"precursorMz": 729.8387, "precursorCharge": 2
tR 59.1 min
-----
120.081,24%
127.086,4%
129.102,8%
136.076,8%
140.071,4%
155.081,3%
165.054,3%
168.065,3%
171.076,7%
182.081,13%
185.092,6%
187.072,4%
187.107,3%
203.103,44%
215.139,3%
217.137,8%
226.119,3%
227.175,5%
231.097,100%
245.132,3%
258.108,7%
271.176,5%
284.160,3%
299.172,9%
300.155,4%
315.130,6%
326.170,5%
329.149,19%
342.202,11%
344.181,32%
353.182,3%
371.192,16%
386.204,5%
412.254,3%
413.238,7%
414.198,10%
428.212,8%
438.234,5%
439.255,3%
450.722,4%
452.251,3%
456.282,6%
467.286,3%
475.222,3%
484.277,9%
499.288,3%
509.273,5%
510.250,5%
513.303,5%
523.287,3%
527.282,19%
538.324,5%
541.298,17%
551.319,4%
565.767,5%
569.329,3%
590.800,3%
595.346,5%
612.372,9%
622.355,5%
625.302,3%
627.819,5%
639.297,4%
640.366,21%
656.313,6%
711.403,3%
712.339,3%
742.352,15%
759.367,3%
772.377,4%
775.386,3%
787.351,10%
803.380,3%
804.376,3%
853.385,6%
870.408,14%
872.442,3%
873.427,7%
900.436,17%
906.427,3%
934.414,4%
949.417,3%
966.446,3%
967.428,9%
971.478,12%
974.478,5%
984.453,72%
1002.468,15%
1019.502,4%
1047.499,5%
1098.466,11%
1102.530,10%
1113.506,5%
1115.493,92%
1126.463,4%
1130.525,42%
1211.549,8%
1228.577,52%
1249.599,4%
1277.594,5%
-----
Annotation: 182.08: y1+ +Y, 329.15: y2+ +F, 742.35: y5+ +REQ, 870.41: y6+ +Q, 984.45: y7+ +N, 1115.49: y8+ +M, 1228.58: y9+ +I, 231.10: b2+ +TE, 344.18: b3+ +I, 475.22: b4+ +M, 873.43: b7+ +NQR, 1002.47: b8+ +E, 1130.53: b9+ +Q, 565.77: b9++, 1277.59: b10+ +F, 639.30: b10++, 853.39: y6-NH3+, 966.45: y7-H2O+, 967.43: y7-NH3+, 1098.47: y8-NH3+, 1211.55: y9-NH3+, 326.17: b3-H2O+, 428.21: b7-H2O++, 1113.51: b9-NH3+, 203.10: a2+, 974.48: a8+, 1102.53: a9+, 1249.60: a10+, 217.14: internal IM-CO, 245.13: internal IM, 258.11: internal EQ, 120.08: imm. F, 136.08: imm. Y
Proposed sequence: TEIMNQREQFY (99%)
PTMs: none | Monoisotopic mass: 1457.6609 Da | Precursor mass error: +1.3 ppm | Share of listed intensity explained: 63% | Backbone bonds with an ion: 9 of 10 | Source protein: Hydroxymethylglutaryl-CoA synthase, mitochondrial (HMGCS2, P54868) | Precursor neutral mass: 1457.663 Da | Order not shown by the fragments: T1-E2

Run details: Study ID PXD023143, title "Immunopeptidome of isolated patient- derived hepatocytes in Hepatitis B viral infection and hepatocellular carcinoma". The sample material stems from Homo sapiens. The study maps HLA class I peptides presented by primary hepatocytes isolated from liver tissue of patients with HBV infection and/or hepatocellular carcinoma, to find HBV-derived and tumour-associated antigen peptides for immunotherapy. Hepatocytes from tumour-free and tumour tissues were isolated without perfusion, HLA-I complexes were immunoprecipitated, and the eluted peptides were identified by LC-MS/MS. Sample details: extract: HLA-I bound peptides (immunoprecipitation). Enzyme field: none; sample not digested. The measurements used Orbitrap Fusion Lumos as the mass spectrometer and HCD for fragmentation.